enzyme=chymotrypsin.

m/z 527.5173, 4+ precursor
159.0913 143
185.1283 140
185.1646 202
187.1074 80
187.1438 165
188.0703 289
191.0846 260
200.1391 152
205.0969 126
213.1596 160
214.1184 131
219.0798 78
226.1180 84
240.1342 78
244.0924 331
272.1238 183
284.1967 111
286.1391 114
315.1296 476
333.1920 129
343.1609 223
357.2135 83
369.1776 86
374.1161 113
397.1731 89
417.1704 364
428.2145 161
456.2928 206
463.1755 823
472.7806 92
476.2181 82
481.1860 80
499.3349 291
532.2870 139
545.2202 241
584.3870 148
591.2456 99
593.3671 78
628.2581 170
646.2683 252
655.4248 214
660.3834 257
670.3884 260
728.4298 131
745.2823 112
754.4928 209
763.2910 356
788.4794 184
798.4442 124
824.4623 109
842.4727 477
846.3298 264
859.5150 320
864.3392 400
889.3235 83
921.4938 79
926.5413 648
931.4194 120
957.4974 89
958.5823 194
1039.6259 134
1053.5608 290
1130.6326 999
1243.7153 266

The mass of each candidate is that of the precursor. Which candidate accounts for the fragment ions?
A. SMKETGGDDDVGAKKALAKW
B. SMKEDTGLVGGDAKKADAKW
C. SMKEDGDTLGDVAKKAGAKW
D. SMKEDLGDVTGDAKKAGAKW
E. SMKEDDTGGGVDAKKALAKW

C, which is SMKEDGDTLGDVAKKAGAKW. Matched b and y ions by option: 4 for A, 6 for B, 14 for C, 9 for D and 7 for E.

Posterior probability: 99%
Labelled peaks: imm. W (159.0913) | a2 (191.0846) | y1 (205.0969) | b2 (219.0798) | GDV internal (272.1238) | LGD internal (286.1391) | y2 (333.1920) | GDVA internal (343.1609) | b4 (476.2181) | y5 (532.2870) | b5 (591.2456) | y6 (660.3834) | b7-H2O (745.2823) | b7 (763.2910) | y7 (788.4794) | b8-H2O (846.3298) | y8 (859.5150) | b8 (864.3392) | y9 (958.5823) | y11 (1130.6326) | y12 (1243.7153)